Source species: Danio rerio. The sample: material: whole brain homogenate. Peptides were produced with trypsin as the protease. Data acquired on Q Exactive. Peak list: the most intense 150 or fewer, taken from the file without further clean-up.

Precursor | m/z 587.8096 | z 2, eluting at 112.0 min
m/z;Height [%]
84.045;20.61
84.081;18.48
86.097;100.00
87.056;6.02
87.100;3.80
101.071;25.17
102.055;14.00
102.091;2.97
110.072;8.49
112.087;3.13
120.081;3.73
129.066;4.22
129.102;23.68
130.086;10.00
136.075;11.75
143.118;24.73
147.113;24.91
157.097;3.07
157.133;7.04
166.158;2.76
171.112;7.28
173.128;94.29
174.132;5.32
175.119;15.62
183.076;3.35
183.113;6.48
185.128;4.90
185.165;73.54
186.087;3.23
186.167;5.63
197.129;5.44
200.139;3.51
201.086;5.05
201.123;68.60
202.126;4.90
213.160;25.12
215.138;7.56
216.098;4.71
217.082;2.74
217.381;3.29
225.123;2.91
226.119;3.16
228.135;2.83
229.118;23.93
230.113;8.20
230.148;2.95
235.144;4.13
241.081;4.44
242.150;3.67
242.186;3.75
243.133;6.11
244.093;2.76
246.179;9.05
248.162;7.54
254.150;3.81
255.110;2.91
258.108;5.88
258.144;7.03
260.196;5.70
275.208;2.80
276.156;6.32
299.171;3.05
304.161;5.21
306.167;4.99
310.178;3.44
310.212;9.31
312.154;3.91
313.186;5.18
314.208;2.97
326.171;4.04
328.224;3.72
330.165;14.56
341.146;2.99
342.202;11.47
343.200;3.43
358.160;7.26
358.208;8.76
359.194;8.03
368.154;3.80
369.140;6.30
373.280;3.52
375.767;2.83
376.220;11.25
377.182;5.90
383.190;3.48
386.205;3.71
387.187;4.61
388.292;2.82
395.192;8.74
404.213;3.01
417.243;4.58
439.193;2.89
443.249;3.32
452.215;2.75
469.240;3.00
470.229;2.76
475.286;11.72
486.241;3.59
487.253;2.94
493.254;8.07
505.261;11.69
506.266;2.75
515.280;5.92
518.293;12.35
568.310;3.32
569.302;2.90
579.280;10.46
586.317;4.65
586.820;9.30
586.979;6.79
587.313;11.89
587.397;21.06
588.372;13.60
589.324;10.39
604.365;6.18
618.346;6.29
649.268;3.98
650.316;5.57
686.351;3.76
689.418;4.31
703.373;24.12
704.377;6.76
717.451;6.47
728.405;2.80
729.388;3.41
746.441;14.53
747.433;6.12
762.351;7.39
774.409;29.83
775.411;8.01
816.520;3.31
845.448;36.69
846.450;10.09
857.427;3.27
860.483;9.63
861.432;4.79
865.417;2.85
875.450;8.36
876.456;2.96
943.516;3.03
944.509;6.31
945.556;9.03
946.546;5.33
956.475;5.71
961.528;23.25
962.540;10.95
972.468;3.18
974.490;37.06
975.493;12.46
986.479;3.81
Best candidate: SLEAANATLER (confidence 99%)
Chemical formula: C48H83N15O19; Monoisotopic mass: 1173.5990 Da; Precursor mass error: +4.8 ppm; Explained intensity: 38%; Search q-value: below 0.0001; Measured neutral mass: 1173.605 Da; Stretches of unproven order: S1-L2, N6-A7
Peak labels:
84.045,Imm-E-H2O
86.097,Imm-L/I
87.056,Imm-N
87.100,Imm-L/I iso1
102.055,Imm-E
112.087,Imm-R-NH3
173.128,a2
174.132,a2 iso1
175.119,y1
183.113,b2-H2O
201.123,b2
202.126,b2 iso1
304.161,y2
312.154,b3-H2O
330.165,b3
383.190,b4-H2O
417.243,y3
518.293,y4
686.351,y6-NH3
703.373,y6
704.377,y6 iso1
774.409,y7
775.411,y7 iso1
845.448,y8
846.450,y8 iso1
956.475,y9-H2O
974.490,y9
975.493,y9 iso1